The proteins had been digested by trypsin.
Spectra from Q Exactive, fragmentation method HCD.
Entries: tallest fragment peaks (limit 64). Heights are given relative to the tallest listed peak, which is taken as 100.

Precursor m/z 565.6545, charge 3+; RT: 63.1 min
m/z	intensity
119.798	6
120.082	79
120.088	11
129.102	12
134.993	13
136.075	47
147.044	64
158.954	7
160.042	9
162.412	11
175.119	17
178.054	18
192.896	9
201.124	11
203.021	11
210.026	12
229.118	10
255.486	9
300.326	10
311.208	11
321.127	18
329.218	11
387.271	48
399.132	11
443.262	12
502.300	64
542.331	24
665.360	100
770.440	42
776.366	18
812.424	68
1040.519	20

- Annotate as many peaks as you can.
  665.360 (y5); 120.082 (imm. F); 812.424 (y6); 502.300 (y4); 387.271 (y3); 136.075 (imm. Y); 770.440 (b7); 542.331 (b5); 175.119 (y1); 443.262 (b4); 329.218 (b3); 201.124 (int LD-CO); 311.208 (b3-H2O); 229.118 (int LD)

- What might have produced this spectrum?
  SKINVLDIFYDLVR
Assignment confidence: near certain

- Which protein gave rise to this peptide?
  Ras-related protein Rap-1b (RAP1B, B9EM10), residues 150 to 163.

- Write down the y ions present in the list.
  y1, y3, y4, y5 and y6.

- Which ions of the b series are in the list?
  b3, b4, b5 and b7.